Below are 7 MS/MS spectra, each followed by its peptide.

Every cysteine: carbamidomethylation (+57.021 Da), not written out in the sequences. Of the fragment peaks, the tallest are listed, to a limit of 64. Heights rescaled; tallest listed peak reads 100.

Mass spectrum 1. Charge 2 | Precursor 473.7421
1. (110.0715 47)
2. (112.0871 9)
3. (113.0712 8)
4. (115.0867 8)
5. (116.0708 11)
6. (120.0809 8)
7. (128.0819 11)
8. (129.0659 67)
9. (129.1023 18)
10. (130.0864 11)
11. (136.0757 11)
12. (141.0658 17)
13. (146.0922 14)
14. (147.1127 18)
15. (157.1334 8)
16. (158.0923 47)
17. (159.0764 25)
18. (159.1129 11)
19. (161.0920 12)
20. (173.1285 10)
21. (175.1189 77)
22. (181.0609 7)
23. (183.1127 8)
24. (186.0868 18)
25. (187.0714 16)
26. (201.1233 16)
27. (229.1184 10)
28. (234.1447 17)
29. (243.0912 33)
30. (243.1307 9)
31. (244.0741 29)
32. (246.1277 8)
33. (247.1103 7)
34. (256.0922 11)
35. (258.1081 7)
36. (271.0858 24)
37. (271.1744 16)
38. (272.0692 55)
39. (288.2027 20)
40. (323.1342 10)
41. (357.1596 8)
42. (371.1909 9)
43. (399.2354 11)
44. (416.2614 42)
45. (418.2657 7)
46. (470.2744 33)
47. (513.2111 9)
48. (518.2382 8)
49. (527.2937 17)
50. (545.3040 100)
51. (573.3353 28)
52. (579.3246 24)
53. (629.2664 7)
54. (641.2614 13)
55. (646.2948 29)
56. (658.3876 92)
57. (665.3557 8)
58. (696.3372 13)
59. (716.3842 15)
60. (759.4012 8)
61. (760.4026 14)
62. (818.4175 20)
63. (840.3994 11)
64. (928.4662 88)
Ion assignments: 175.1189 = y1 +R, 288.2027 = y2 +I, 416.2614 = y3 +Q, 545.3040 = y4 +E, 658.3876 = y5 +I, 818.4175 = y6 +C, 158.0923 = y1-NH3, 271.1744 = y2-NH3, 399.2354 = y3-NH3, 527.2937 = y4-H2O, 271.0858 = b2-H2O, 272.0692 = b2-NH3, 513.2111 = b4-H2O, 371.1909 = IEQ internal, 112.0871 = immonium R-NH3
Possible sequences:
* QCIEQIR 99%
Elemental formula: C38H67N13O13S | Precursor error: -0.6 ppm | Stretches of unproven order: none

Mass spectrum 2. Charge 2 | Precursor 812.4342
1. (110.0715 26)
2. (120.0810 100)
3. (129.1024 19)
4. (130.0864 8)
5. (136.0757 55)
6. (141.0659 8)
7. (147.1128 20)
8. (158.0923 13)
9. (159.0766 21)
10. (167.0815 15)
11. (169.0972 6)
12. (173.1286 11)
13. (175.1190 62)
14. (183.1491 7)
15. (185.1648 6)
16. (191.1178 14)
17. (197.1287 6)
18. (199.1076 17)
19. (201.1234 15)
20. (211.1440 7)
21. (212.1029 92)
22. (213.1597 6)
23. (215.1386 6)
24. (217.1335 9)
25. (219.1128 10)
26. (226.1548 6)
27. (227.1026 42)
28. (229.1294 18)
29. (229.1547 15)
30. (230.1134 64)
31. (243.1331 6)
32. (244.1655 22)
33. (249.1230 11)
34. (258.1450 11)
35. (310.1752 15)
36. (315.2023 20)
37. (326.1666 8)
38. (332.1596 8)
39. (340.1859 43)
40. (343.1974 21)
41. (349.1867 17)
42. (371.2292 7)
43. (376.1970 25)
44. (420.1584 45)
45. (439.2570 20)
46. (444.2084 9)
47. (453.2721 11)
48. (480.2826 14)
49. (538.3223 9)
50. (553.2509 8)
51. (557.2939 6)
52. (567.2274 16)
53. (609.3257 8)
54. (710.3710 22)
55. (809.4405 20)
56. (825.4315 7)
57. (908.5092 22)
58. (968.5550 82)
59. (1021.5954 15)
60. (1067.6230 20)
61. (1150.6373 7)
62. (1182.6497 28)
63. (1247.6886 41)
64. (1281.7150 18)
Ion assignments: 147.1128 = y1 +K, 310.1752 = y2 +Y, 480.2826 = y4 +GI, 609.3257 = y5 +E, 710.3710 = y6 +T, 809.4405 = y7 +V, 908.5092 = y8 +V, 1021.5954 = y9 +I, 1150.6373 = y10 +E, 1247.6886 = y11 +P, 159.0766 = b2 +AS, 230.1134 = b3 +A, 129.1024 = y1-H2O, 130.0864 = y1-NH3, 141.0659 = b2-H2O, 212.1029 = b3-H2O, 340.1859 = PEI internal, 439.2570 = PEIV internal, 538.3223 = PEIVV internal, 120.0810 = immonium F, 136.0757 = immonium Y
Possible sequences:
* ASAFPEIVVTEGIYK 99%
Elemental formula: C76H118N16O23 | Precursor error: -1.1 ppm | Stretches of unproven order: A1-S2, G12-I13

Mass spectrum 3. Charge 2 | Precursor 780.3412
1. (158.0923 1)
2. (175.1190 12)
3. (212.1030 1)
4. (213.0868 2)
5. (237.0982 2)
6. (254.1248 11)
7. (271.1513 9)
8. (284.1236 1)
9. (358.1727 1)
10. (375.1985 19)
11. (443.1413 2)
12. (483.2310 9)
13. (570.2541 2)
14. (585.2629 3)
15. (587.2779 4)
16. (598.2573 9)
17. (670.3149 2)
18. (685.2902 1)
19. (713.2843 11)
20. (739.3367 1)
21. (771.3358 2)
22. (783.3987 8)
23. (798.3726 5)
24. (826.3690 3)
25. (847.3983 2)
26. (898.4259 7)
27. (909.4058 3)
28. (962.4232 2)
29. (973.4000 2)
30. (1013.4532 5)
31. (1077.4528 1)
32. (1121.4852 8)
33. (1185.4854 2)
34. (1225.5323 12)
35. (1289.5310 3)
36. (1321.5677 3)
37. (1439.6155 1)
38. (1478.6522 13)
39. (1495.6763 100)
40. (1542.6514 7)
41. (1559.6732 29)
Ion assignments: 175.1190 = y1 +R, 375.1985 = y3 +AE, 587.2779 = y5 +PD, 847.3983 = y7 +IM(ox), 962.4232 = y8 +D, 1077.4528 = y9 +D, 1289.5310 = y11 +PD, 271.1513 = b2 +NR, 483.2310 = b4 +PD, 598.2573 = b5 +D, 713.2843 = b6 +D, 826.3690 = b7 +I, 973.4000 = b8 +M(ox), 1185.4854 = b10 +PD, 158.0923 = y1-NH3, 358.1727 = y3-NH3, 570.2541 = y5-NH3, 670.3149 = y6-CH4SO, 783.3987 = y7-CH4SO, 898.4259 = y8-CH4SO, 1013.4532 = y9-CH4SO, 1225.5323 = y11-CH4SO, 254.1248 = b2-NH3, 909.4058 = b8-CH4SO, 1121.4852 = b10-CH4SO, 1321.5677 = b12-CH4SO, 685.2902 = a6, 798.3726 = a7, 771.3358 = p-H2O 2+, 1559.6732 = p, 284.1236 = PDA internal, 443.1413 = PDDD internal
Possible sequences:
* NRPDDDIM(ox)PDAER 99%
Elemental formula: C61H98N20O26S | Precursor error: -0.2 ppm | Stretches of unproven order: N1-R2, P3-D4, P9-D10, A11-E12

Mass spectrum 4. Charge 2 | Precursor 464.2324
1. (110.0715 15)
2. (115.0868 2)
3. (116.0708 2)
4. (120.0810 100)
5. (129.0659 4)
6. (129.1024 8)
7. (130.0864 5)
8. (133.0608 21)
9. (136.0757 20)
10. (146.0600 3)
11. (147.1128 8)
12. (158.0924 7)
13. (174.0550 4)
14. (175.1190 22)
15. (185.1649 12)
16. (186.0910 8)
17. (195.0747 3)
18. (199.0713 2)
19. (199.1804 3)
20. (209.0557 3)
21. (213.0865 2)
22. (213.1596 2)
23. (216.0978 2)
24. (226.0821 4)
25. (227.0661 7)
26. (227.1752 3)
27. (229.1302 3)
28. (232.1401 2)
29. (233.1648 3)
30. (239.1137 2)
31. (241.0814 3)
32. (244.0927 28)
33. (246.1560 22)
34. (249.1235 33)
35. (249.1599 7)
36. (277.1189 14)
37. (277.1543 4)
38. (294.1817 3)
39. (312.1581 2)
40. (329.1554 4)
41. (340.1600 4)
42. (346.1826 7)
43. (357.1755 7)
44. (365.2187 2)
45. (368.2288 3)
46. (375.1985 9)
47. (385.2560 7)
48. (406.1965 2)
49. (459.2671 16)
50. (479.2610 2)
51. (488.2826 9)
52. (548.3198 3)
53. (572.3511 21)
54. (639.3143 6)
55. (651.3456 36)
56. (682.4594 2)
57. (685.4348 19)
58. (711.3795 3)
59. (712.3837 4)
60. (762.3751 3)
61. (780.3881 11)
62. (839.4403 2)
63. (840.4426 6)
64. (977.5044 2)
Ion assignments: 175.1190 = y1 +R, 246.1560 = y2 +A, 375.1985 = y3 +E, 488.2826 = y4 +I, 651.3456 = y5 +Y, 780.3881 = y6 +E, 277.1189 = b2 +FE, 158.0924 = y1-NH3, 229.1302 = y2-NH3, 762.3751 = y6-H2O, 249.1235 = a2, 249.1599 = YI-CO internal, 277.1543 = YI internal, 406.1965 = EYI internal, 120.0810 = immonium F, 136.0757 = immonium Y
Possible sequences:
* FEYIEAR 99%
Elemental formula: C43H62N10O13 | Precursor error: +0.5 ppm | Stretches of unproven order: none

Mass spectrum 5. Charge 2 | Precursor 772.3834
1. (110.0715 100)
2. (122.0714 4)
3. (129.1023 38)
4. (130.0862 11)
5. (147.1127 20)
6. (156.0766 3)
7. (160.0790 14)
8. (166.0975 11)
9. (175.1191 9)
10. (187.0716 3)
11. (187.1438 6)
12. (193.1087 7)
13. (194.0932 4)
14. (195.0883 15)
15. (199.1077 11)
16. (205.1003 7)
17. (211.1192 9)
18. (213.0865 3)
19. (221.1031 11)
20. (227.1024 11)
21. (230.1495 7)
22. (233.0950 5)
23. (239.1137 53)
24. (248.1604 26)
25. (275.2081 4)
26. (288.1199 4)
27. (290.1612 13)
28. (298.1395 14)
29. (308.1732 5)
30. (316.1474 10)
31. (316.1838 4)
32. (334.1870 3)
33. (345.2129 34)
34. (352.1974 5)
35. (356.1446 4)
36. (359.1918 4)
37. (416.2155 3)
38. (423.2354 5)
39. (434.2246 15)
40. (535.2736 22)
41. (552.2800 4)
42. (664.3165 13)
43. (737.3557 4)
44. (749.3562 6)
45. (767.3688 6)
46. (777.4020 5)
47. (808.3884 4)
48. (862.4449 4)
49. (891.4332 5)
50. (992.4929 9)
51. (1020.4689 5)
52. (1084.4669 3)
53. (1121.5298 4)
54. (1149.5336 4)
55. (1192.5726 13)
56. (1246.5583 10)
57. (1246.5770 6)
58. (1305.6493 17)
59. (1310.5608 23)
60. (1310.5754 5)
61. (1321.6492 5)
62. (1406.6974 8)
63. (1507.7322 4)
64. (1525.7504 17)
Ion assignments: 147.1127 = y1 +K, 248.1604 = y2 +T, 434.2246 = y4 +GE, 535.2736 = y5 +T, 664.3165 = y6 +E, 777.4020 = y7 +I, 891.4332 = y8 +N, 992.4929 = y9 +T, 1121.5298 = y10 +E, 1192.5726 = y11 +A, 1305.6493 = y12 +L, 1406.6974 = y13 +T, 239.1137 = b2 +HT, 352.1974 = b3 +L, 423.2354 = b4 +A, 552.2800 = b5 +E, 767.3688 = b7 +TN, 129.1023 = y1-H2O, 130.0862 = y1-NH3, 230.1495 = y2-H2O, 359.1918 = y3-H2O, 416.2155 = y4-H2O, 221.1031 = b2-H2O, 334.1870 = b3-H2O, 749.3562 = b7-H2O, 862.4449 = b8-H2O, 211.1192 = a2, 187.0716 = GE internal, 288.1199 = ETG internal, 110.0715 = immonium H
Possible sequences:
* HTLAETNIETGETK 99%
Elemental formula: C64H106N18O26 | Precursor error: -0.2 ppm | Stretches of unproven order: G11-E12

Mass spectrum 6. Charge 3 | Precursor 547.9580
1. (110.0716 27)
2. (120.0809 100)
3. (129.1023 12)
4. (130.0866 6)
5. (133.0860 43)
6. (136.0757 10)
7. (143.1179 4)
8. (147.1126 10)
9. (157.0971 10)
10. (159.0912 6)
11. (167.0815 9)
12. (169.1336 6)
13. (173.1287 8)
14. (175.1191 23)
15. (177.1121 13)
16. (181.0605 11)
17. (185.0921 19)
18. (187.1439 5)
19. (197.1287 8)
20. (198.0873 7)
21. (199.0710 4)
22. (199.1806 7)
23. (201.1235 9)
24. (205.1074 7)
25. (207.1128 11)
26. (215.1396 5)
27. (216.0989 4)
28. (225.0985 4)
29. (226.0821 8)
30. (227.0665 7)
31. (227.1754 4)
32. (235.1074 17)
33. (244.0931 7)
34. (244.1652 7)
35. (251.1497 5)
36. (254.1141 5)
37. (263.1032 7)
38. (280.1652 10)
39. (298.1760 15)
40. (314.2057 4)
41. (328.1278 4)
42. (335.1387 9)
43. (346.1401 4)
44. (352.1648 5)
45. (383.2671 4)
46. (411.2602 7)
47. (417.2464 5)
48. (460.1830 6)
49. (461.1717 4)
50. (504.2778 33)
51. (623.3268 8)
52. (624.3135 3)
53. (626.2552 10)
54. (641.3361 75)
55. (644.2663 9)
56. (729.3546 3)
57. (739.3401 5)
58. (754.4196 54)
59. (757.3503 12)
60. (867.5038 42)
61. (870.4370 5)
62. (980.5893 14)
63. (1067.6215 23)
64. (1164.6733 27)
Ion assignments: 175.1191 = y1 +R, 417.2464 = y3 +LE, 504.2778 = y4 +S, 641.3361 = y5 +H, 754.4196 = y6 +L, 867.5038 = y7 +I, 980.5893 = y8 +I, 1067.6215 = y9 +S, 1164.6733 = y10 +P, 244.0931 = b2 +QD, 623.3268 = y5-H2O, 624.3135 = y5-NH3, 226.0821 = b2-H2O, 227.0665 = b2-NH3, 460.1830 = b4-H2O, 461.1717 = b4-NH3, 644.2663 = b6-H2O, 757.3503 = b7-H2O, 870.4370 = b8-H2O, 216.0989 = a2, 157.0971 = SP-CO internal, 167.0815 = SP-H2O internal, 173.1287 = SI-CO internal, 185.0921 = SP internal, 199.1806 = II-CO internal, 201.1235 = SI internal, 207.1128 = FS-CO internal, 225.0985 = HS internal, 227.1754 = II internal, 235.1074 = FS internal, 251.1497 = LH internal, 263.1032 = DF internal, 280.1652 = PSI-H2O internal, 298.1760 = PSI internal, 314.2057 = SII internal, 411.2602 = PSII internal, 110.0716 = immonium H, 120.0809 = immonium F
Possible sequences:
* QDFSPSIILHSLER 99%
Elemental formula: C73H116N20O23 | Precursor error: -0.0 ppm | Stretches of unproven order: Q1-D2, F3-S4, L12-E13

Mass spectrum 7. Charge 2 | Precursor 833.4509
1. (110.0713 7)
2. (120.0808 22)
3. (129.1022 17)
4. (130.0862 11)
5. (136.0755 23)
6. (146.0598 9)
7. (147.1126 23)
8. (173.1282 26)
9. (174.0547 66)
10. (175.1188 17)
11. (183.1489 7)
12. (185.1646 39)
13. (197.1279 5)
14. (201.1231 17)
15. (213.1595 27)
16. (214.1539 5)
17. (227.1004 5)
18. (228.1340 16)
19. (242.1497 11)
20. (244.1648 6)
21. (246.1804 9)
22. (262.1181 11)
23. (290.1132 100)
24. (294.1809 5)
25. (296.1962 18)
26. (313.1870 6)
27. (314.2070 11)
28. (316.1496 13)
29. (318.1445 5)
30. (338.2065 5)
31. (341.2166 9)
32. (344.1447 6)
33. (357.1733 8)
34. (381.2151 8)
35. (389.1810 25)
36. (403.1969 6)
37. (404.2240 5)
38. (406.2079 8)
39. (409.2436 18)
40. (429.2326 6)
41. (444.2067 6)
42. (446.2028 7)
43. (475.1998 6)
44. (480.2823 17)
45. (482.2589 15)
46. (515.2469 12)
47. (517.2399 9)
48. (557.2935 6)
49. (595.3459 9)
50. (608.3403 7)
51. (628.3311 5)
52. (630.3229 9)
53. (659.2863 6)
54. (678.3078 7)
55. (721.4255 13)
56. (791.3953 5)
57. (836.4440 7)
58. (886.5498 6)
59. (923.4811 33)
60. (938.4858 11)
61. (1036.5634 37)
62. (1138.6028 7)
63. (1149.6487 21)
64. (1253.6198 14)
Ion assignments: 147.1126 = y1 +K, 294.1809 = y2 +F, 381.2151 = y3 +S, 482.2589 = y4 +T, 595.3459 = y5 +I, 938.4858 = y8 +DEV, 1138.6028 = y10 +TV, 1253.6198 = y11 +D, 213.1595 = b2 +LV, 314.2070 = b3 +T, 129.1022 = y1-H2O, 130.0862 = y1-NH3, 296.1962 = b3-H2O, 185.1646 = a2, 316.1496 = TVD internal, 344.1447 = VDE internal, 120.0808 = immonium F
Possible sequences:
* LVTVDTVDEVITSFK 99%
Elemental formula: C75H124N16O26 | Precursor error: -0.0 ppm | Stretches of unproven order: L1-V2, T6-V7, D8-V10

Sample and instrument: Organisms in this study: Spodoptera frugiperda and Trichoplusia ni. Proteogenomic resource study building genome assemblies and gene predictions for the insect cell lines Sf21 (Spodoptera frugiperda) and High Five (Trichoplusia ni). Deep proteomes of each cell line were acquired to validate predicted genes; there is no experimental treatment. Protease used: trypsin. The peak lists were processed by MaxQuant, which moves fragments of known charge to their 1+ m/z.